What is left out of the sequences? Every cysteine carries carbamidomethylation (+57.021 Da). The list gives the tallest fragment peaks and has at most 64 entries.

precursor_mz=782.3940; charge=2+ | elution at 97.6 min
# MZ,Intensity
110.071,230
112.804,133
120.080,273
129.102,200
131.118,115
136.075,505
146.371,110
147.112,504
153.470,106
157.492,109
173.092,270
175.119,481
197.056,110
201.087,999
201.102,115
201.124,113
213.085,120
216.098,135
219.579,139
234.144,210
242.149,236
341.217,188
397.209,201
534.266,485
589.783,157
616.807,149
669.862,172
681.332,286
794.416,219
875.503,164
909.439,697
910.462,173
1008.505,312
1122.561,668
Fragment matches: 147.112 (y1 +K) | 234.144 (y2 +S) | 397.209 (y3 +Y) | 534.266 (y4 +H) | 681.332 (y5 +F) | 794.416 (y6 +L) | 909.439 (y7 +D) | 1008.505 (y8 +V) | 1122.561 (y9 +N) | 201.087 (b2 +AE) | 129.102 (y1-H2O) | 616.807 (y10-H2O++) | 173.092 (a2) | 242.149 (internal LQ) | 110.071 (imm(H)) | 120.080 (imm(F)) | 136.075 (imm(Y))
Best match: AELQNVDLFHYSK
P(correct): 99%
Formula: C71H106N18O22; Monoisotopic mass: 1562.7729 Da; Precursor mass error: +0.3 ppm; Bonds covered: 10 of 12; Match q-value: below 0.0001; From protein: Procollagen-lysine,2-oxoglutarate 5-dioxygenase 1 (Plod1, Q9R0E2); Taxon: Mus musculus; Order not shown by the fragments: A1-E2, L3-Q4

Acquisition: The biological material was derived from Mus musculus. Digestion of the proteins employed trypsin. Source instrument: Q Exactive Plus.